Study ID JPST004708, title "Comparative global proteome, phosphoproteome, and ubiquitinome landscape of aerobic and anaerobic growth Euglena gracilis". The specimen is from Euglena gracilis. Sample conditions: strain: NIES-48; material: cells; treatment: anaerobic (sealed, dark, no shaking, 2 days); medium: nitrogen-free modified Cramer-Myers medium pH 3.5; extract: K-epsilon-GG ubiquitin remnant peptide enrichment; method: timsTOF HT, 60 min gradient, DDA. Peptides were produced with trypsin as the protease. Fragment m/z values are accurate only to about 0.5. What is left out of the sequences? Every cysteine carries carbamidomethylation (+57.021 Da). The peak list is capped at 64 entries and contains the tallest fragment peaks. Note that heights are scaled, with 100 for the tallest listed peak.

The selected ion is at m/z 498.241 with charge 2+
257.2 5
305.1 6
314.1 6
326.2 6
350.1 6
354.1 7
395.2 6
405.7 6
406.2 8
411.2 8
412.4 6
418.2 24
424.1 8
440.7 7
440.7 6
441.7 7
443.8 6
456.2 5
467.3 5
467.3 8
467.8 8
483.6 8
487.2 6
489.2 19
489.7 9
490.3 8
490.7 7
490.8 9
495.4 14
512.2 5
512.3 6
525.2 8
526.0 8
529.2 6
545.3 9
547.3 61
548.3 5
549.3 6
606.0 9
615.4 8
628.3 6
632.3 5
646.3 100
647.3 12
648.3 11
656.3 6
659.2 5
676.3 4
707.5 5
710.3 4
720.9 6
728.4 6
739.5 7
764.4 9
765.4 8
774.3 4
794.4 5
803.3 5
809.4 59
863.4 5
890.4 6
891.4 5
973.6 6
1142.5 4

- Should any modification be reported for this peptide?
  The answer is no.

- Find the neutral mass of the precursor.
  Neutral mass = 2 × (m/z − 1.00728) = 994.467 Da.

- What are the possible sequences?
    DAYVEKDR | 99%

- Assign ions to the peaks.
  350.1 is b3, 418.2 is y3, 489.2 is precursor-H2O++, 529.2 is y4-H2O, 547.3 is y4, 548.3 is y4 M+1, 628.3 is y5-H2O, 646.3 is y5, 647.3 is y5 M+1, 803.3 is b7-H2O, 809.4 is y6, 863.4 is y7-NH3

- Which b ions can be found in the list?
  b3.

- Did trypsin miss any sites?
  1, namely after K6.